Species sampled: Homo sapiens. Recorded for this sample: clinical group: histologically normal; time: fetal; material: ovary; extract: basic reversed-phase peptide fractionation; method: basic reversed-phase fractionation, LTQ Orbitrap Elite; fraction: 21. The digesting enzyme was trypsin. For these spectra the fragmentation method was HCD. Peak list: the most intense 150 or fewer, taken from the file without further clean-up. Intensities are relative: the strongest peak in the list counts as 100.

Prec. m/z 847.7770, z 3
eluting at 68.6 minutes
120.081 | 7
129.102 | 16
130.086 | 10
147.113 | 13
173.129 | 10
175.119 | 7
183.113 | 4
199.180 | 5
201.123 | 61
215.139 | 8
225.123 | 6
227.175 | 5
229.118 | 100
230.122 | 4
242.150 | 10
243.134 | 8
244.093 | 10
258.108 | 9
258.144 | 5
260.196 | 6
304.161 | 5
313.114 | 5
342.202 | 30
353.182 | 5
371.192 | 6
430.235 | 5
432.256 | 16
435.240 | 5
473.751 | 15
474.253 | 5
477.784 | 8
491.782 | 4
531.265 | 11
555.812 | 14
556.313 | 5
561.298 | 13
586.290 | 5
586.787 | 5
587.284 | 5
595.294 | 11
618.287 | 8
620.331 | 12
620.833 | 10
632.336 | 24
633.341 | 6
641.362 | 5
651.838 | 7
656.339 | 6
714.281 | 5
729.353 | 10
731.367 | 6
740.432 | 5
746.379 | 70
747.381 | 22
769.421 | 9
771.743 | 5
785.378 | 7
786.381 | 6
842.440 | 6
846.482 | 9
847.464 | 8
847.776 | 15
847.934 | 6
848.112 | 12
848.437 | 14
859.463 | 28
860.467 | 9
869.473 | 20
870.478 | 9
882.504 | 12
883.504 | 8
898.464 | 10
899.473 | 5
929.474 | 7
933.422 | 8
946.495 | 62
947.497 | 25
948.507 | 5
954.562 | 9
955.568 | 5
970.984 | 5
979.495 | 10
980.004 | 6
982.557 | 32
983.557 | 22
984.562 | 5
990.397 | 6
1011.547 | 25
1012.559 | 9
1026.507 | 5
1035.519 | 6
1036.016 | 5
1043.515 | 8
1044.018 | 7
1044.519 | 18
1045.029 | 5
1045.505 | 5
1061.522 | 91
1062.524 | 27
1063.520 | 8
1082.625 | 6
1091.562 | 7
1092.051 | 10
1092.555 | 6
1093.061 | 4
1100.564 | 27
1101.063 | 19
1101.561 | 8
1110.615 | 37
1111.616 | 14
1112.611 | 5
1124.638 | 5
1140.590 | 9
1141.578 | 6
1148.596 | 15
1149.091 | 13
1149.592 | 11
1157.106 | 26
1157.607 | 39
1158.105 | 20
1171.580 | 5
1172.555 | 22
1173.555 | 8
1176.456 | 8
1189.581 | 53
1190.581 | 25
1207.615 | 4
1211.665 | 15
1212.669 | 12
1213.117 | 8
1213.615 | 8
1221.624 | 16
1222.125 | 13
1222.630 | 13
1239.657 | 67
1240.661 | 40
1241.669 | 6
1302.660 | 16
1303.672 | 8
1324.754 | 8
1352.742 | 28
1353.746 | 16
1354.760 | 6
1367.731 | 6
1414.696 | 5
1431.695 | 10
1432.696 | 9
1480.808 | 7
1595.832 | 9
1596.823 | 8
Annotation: {"147.113": "y(1) +K", "432.256": "y(3) +RE", "561.298": "y(4) +E", "632.336": "y(5) +A", "746.379": "y(6) +N", "859.463": "y(7) +L", "430.235": "y(7)++", "946.495": "y(8) +S", "473.751": "y(8)++", "1061.522": "y(9) +D", "531.265": "y(9)++", "1189.581": "y(10) +Q", "595.294": "y(10)++", "1302.660": "y(11) +L", "651.838": "y(11)++", "1431.695": "y(12) +E", "979.495": "y(16)++", "1100.564": "y(18)++ +LE", "1157.106": "y(19)++ +L", "771.743": "y(19)+++", "1221.624": "y(20)++ +E", "229.118": "b(2) +VE", "342.202": "b(3) +L", "740.432": "b(6) +LER", "869.473": "b(7) +E", "435.240": "b(7)++", "982.557": "b(8) +L", "491.782": "b(8)++", "1110.615": "b(9) +Q", "555.812": "b(9)++", "1239.657": "b(10) +E", "620.331": "b(10)++", "1352.742": "b(11) +L", "1480.808": "b(12) +Q", "1595.832": "b(13) +D", "129.102": "y(1)-H2O", "130.086": "y(1)-NH3", "258.144": "y(2)-H2O", "729.353": "y(6)-NH3", "842.440": "y(7)-NH3", "929.474": "y(8)-NH3", "1043.515": "y(9)-H2O", "1171.580": "y(10)-H2O", "1172.555": "y(10)-NH3", "586.290": "y(10)-H2O++", "586.787": "y(10)-NH3++", "970.984": "y(16)-NH3++", "1091.562": "y(18)-H2O++", "1092.051": "y(18)-NH3++", "1148.596": "y(19)-NH3++", "1213.117": "y(20)-NH3++", "201.123": "a(2)", "954.562": "a(8)", "1082.625": "a(9)", "1211.665": "a(10)", "1324.754": "a(11)", "847.776": "precursor+++", "199.180": "int(LL-CO)", "215.139": "int(EL-CO)", "225.123": "int(EL-H2O)", "227.175": "int(LL)", "242.150": "int(LQ)", "243.134": "int(EL)", "244.093": "int(QD)", "258.108": "int(QE)", "353.182": "int(ELQ-H2O)", "371.192": "int(ELQ)", "230.122": "b(2) M+1", "474.253": "y(8)++ M+1", "556.313": "b(9)++ M+1", "587.284": "y(10)-NH3++ M+1", "620.833": "b(10)++ M+1", "633.341": "y(5) M+1", "747.381": "y(6) M+1", "848.112": "precursor+++ M+1", "860.467": "y(7) M+1", "870.478": "b(7) M+1", "947.497": "y(8) M+1", "948.507": "y(8) M+2", "955.568": "a(8) M+1", "980.004": "y(16)++ M+1", "983.557": "b(8) M+1", "984.562": "b(8) M+2", "1062.524": "y(9) M+1", "1063.520": "y(9) M+2", "1092.555": "y(18)-NH3++ M+1", "1093.061": "y(18)-NH3++ M+2", "1101.063": "y(18)++ M+1", "1101.561": "y(18)++ M+2", "1111.616": "b(9) M+1", "1112.611": "b(9) M+2", "1149.091": "y(19)-NH3++ M+1", "1149.592": "y(19)-NH3++ M+2", "1157.607": "y(19)++ M+1", "1158.105": "y(19)++ M+2", "1173.555": "y(10)-NH3 M+1", "1190.581": "y(10) M+1", "1212.669": "a(10) M+1", "1213.615": "y(20)-NH3++ M+1", "1222.125": "y(20)++ M+1", "1222.630": "y(20)++ M+2", "1240.661": "b(10) M+1", "1241.669": "b(10) M+2", "1303.672": "y(11) M+1", "1353.746": "b(11) M+1", "1354.760": "b(11) M+2", "1432.696": "y(12) M+1", "1596.823": "b(13) M+1"}
Potential peptides:
  VELLERELQELQDSLNAEREK	99%
Monoisotopic mass: 2540.3082 Da
Error: +0.4 ppm
Explained intensity: 84%
Bonds covered: 18 of 20
Neutral mass: 2540.309 Da